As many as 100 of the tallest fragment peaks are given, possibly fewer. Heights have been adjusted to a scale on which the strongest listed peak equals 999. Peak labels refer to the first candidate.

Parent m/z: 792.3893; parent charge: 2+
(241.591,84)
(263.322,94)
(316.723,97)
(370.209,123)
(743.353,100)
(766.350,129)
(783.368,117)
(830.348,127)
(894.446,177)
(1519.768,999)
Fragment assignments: {"830.348": "y6", "370.209": "b3"}
Peptide: LQQQQKHENQM(ox)R, probability 0.60
Measured neutral mass: 1582.764 Da

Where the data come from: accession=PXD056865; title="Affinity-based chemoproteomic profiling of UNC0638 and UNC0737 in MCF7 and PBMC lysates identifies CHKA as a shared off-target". The origin of the sample is Homo sapiens. The sample: strain: peripheral blood mononuclear cells; material: whole cell lysate; extract: affinity pull-down on immobilised UNC0965 (biotinylated UNC0638). The protein sample was treated with trypsin for digestion. The instrument in this experiment was Q Exactive. Peaks come from MaxQuant's processed lists, in which most multiply charged fragments are given as 1+.